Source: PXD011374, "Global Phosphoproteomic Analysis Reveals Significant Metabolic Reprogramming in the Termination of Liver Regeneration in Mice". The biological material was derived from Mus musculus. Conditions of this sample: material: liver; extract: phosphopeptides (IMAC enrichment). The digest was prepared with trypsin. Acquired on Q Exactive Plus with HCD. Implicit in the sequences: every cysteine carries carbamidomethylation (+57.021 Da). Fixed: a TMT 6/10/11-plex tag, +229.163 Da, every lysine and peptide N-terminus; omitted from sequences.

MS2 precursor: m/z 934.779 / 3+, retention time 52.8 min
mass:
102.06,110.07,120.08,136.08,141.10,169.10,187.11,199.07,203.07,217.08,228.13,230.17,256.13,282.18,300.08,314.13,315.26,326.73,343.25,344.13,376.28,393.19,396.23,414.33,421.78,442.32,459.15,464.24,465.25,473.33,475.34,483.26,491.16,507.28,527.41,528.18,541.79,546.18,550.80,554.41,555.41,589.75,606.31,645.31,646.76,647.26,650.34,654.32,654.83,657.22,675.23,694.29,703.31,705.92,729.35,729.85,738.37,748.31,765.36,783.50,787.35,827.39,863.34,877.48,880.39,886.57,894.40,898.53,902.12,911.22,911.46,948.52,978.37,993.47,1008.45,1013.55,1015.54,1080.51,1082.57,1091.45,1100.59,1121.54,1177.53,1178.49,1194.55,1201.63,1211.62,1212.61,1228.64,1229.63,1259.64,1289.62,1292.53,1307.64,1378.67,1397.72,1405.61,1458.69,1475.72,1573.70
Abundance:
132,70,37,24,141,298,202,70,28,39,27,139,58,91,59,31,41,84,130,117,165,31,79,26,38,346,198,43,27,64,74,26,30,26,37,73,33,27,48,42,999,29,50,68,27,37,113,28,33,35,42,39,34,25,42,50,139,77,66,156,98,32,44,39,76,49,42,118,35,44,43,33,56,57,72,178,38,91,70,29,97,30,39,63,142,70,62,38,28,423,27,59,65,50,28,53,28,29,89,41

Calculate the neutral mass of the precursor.
2801.315 Da, obtained as 3 × (m/z − 1.00728).

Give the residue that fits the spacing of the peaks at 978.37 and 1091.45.
Gap 113.08: leucine or isoleucine (L/I), residue mass 113.08.

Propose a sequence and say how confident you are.
LVLPMDDSEPALNSLDDTRHS(+79.97)PA
Estimated probability: 99%

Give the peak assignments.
[(102.06, "imm E"), (110.07, "imm H"), (169.10, "y2-H2O"), (187.11, "y2"), (199.07, "int. SE-H2O"), (203.07, "int. DS"), (217.08, "int. SE"), (228.13, "int. LN"), (230.17, "whole tag"), (256.13, "y3-H3PO4"), (282.18, "int. PAL"), (314.13, "int. SEP"), (315.26, "a1"), (343.25, "b1"), (344.13, "int. PMD"), (393.19, "y4-H3PO4"), (396.23, "int. PALN"), (414.33, "a2"), (442.32, "b2"), (459.15, "int. PMDD"), (483.26, "int. PALNS"), (491.16, "y4"), (527.41, "a3"), (555.41, "b3"), (589.75, "y10++"), (650.34, "y6-H3PO4"), (654.32, "y12-H3PO4++"), (654.83, "y12-H3PO4++ isotope"), (675.23, "int. PMDDSE"), (703.31, "y12++"), (738.37, "y14-H3PO4++"), (748.31, "y6"), (765.36, "y7-H3PO4"), (783.50, "b5"), (787.35, "y14++"), (863.34, "y7"), (880.39, "y8-H3PO4"), (898.53, "b6"), (902.12, "parent-H3PO4+++"), (978.37, "y8"), (993.47, "y9-H3PO4"), (1013.55, "b7"), (1080.51, "y10-H3PO4"), (1082.57, "b8-H2O"), (1091.45, "y9"), (1100.59, "b8"), (1178.49, "y10"), (1194.55, "y11-H3PO4"), (1201.63, "a9"), (1211.62, "b9-H2O"), (1229.63, "b9"), (1259.64, "b21-H3PO4++"), (1292.53, "y11"), (1307.64, "y12-H3PO4"), (1378.67, "y13-H3PO4"), (1397.72, "b11"), (1405.61, "y12"), (1475.72, "y14-H3PO4"), (1573.70, "y14")]

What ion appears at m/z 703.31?
m/z 703.31 represents y12++, namely the last 12 residues (LNSLDDTRHSPA), charge 2+.

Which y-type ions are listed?
y2, y4, y6, y7, y8, y9, y10, y11, y12 and y14.

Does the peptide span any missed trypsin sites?
No cut occurred after R19, so the count is 1.